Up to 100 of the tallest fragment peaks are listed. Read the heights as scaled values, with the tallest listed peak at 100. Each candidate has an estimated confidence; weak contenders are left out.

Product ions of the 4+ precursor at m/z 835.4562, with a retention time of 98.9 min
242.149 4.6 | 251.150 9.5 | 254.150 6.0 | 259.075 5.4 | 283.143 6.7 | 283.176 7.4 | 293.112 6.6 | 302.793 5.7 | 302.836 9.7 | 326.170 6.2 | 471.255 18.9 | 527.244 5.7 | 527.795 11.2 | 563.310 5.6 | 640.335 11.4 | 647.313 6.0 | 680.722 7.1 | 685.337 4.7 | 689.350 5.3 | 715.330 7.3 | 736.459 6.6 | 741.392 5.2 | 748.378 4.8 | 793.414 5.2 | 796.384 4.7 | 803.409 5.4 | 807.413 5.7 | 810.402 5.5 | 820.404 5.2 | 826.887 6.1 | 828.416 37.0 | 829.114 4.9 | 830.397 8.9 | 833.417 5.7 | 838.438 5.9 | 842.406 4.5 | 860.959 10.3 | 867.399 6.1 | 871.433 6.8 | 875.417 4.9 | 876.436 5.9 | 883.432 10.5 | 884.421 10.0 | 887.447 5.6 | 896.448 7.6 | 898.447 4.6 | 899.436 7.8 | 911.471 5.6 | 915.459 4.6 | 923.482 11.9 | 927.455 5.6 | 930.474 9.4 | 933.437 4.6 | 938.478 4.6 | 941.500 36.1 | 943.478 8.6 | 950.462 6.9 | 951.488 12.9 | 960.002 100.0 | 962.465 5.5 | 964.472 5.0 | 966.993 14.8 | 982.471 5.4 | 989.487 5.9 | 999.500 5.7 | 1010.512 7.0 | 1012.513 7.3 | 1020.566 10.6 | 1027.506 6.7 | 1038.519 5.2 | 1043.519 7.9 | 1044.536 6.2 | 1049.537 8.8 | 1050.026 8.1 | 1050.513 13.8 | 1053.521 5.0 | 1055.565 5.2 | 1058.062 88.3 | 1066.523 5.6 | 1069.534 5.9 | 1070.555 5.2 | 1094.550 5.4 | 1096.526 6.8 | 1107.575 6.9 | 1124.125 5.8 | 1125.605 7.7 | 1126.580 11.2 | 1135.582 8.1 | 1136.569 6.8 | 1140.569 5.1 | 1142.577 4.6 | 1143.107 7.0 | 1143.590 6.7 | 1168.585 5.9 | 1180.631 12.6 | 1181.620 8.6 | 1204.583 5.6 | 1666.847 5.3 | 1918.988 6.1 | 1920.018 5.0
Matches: {"EM(+15.99)IPLDLLLAVPVPGVNIEEHLQLRQEEK": "high, 90%"}
Formula: C149H248N38O46S
Monoisotopic mass: 3337.7956 Da
Matched intensity: 44%
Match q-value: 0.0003
Organism: Mus musculus
Observed mass: 3337.796 Da
Interpreted peaks:
internal LQ: 242.15
internal HL: 251.15
internal VPG: 254.15
b(2)-H2O: 259.08
b(3)-CH4SO: 326.17
y(16)+++: 640.34
y(5): 689.35
b(6): 715.33
b(7)-H2O: 810.40
b(7): 828.42
y(13)++: 833.42
y(15)++: 911.47
b(8)-H2O: 923.48
b(8): 941.50
y(16)-NH3++: 951.49
y(16)++: 960.00
y(18)-NH3++: 1049.54
y(18)++: 1058.06
y(19)++: 1107.58
b(10): 1125.61
y(20)++: 1143.11
y(9): 1180.63
y(16): 1918.99

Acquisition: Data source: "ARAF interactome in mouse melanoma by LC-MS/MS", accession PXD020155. The biological source of the sample is Mus musculus. Conditions of this sample: strain: NRAS-mutated mouse melanoma cells; material: cultured melanoma cells; medium: HAM F-12 with 10% fetal bovine serum; extract: anti-ARAF immunoprecipitation, on-bead tryptic digest. The peptides result from digestion with trypsin. Spectra were recorded on Q Exactive HF-X using HCD fragmentation.